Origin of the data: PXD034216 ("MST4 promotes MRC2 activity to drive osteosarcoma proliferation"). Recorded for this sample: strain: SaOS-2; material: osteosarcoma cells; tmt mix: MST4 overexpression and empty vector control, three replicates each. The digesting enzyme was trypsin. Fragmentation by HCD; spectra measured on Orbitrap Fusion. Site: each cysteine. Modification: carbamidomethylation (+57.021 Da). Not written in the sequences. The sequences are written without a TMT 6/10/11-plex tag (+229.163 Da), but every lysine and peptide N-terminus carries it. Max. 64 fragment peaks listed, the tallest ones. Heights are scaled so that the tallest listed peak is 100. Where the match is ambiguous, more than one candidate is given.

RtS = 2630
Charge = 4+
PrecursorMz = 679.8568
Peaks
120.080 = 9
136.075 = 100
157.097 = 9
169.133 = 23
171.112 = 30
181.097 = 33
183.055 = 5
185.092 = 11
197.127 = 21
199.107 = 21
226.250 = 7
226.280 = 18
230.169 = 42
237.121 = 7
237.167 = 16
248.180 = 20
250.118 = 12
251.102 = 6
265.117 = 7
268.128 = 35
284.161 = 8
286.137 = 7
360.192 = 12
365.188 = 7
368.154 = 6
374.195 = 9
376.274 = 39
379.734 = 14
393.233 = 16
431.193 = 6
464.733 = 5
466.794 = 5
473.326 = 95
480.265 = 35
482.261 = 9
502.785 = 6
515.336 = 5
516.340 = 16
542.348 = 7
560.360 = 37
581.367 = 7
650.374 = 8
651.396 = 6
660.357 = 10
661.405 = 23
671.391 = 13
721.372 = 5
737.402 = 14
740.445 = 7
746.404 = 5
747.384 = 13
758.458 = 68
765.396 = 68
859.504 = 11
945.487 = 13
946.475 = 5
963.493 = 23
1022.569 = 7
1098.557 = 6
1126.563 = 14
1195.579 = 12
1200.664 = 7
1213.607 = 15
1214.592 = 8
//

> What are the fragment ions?
376.274 y1 +K, 473.326 y2 +P, 237.167 y2²⁺, 560.360 y3 +S, 661.405 y4 +T, 758.458 y5 +P, 379.734 y5²⁺, 859.504 y6 +T, 1022.569 y7 +Y, 393.233 b1 +Y, 480.265 b2 +S, 765.396 b5 +PTS, 963.493 b7 +PT, 1126.563 b8 +Y, 542.348 y3-H2O, 740.445 y5-H2O, 502.785 y7-H2O²⁺, 660.357 b4-H2O, 747.384 b5-H2O, 945.487 b7-H2O, 1195.579 b9-H2O, 737.402 a5, 1098.557 a8, 157.097 internal-SP-CO, 169.133 internal-PV-CO, 171.112 internal-PT-CO, 181.097 internal-PT-H2O, 185.092 internal-SP, 197.127 internal-PV, 199.107 internal-PT, 237.121 internal-TY-CO, 251.102 internal-YS, 265.117 internal-TY, 268.128 internal-SPT-H2O, 284.161 internal-SPV, 286.137 internal-SPT, 360.192 internal-PVY, 482.261 internal-PTSPV, 136.075 Imm-Y, 230.169 whole tag

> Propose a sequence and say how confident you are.
YSPTSPTYSPTSPVYTPTSPK - 0.99